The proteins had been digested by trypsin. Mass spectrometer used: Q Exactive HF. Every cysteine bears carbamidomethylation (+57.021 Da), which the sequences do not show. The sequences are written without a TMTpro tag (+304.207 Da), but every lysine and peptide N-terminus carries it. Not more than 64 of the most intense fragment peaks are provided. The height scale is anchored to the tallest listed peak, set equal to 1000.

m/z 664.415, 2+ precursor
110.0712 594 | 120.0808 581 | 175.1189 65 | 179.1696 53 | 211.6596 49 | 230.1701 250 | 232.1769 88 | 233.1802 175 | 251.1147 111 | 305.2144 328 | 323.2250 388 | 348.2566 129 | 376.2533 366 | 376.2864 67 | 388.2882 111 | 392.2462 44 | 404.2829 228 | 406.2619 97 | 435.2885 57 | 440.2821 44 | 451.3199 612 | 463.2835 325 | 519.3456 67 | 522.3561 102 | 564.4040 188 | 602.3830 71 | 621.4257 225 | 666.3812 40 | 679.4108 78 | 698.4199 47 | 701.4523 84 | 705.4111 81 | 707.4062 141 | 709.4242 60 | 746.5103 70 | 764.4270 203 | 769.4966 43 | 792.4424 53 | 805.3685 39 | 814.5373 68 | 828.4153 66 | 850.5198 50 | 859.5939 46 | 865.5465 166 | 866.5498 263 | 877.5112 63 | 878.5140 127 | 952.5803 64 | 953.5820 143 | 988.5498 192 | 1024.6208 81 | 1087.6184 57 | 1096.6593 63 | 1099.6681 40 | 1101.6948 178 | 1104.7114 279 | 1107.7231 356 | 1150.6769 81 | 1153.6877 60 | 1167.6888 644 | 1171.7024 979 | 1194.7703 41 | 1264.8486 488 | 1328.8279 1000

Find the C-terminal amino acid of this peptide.
Lysine, written K.

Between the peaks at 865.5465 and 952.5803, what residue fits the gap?
Gap 87.0338: serine (S), residue mass 87.0320.

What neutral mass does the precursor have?
Multiplying (m/z − 1.00728) by 2 gives a neutral mass of 1326.815 Da.

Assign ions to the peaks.
451.3199 → y1 +K
564.4040 → y2 +I
621.4257 → y3 +G
865.5465 → y5 +PF
952.5803 → y6 +S
376.2533 → b1 +A
463.2835 → b2 +S
707.4062 → b4 +PF
764.4270 → b5 +G
877.5112 → b6 +I
348.2566 → a1
435.2885 → a2
679.4108 → a4
120.0808 → F immonium
305.2144 → whole tag

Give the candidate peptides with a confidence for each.
ASPFGIK
Confidence: 0.98

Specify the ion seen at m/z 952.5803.
Assignment for m/z 952.5803: y6, i.e. the last 6 residues (SPFGIK), charge 1+.